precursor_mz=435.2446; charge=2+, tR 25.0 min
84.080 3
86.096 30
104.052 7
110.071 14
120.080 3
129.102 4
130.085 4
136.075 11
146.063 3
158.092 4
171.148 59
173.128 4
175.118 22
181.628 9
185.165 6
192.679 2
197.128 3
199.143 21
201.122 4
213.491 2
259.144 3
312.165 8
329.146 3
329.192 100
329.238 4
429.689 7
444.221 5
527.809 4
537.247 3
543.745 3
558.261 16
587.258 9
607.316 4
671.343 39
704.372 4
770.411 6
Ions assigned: 175.118 y1 | 329.192 y3 | 444.221 y4 | 558.261 y5 | 671.343 y6 | 770.411 y7 | 199.143 b2 | 158.092 y1-NH3 | 312.165 y3-NH3 | 171.148 a2 | 86.096 immonium L/I
Suggested sequence: VVLNDPGR
Confidence: 0.99
PTMs: none
Formula: C37H64N12O12
Calculated mass: 868.4767 Da
Matched intensity: 72%
Species: Arabidopsis thaliana
Specificity: one end was not made by the enzyme

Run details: The sample analysed here came from Arabidopsis thaliana. Digestion protease: trypsin. Precursors were fragmented using HCD; instrument: Orbitrap Fusion.